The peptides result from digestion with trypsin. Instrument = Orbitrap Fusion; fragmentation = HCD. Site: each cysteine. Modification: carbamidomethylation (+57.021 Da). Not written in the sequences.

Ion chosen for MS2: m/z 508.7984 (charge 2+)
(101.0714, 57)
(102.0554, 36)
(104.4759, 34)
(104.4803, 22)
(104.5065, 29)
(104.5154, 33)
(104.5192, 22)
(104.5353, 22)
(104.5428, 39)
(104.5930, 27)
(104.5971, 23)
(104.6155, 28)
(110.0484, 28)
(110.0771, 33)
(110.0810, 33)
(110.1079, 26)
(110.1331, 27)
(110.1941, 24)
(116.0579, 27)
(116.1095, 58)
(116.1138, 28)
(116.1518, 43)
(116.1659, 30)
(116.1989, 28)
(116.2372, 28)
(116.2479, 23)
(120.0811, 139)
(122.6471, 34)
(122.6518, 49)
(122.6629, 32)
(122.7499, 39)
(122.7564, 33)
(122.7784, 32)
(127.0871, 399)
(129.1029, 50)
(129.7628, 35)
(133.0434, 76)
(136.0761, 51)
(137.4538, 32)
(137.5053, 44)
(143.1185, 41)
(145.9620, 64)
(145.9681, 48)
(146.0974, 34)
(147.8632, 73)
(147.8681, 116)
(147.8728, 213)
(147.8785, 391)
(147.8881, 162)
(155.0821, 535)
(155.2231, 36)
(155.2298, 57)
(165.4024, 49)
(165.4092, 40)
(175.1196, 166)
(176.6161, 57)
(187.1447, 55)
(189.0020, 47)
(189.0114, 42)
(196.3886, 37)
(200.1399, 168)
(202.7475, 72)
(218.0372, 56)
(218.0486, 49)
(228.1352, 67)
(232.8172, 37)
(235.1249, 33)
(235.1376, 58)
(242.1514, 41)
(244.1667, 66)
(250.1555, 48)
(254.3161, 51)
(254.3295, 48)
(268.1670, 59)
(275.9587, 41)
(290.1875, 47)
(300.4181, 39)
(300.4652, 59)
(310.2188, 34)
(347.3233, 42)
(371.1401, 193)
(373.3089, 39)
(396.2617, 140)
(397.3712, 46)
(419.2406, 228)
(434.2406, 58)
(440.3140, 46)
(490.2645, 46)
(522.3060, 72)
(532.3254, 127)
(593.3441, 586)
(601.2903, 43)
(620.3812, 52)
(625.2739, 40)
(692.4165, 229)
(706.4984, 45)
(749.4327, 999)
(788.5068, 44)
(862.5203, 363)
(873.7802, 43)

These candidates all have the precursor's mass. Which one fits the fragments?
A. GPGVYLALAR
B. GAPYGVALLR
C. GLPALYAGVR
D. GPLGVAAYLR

(D)
Matched b and y ions by option: 3 for A, 1 for B, 3 for C and 8 for D.

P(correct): 99%
Fragment ions:
127.09 a2
136.08 imm(Y)
155.08 b2
175.12 y1
228.14 int. GVA
242.15 int. VAA
250.16 b3-H2O
268.17 b3
434.24 y3-NH3
522.31 y4
593.34 y5
692.42 y6
749.43 y7
862.52 y8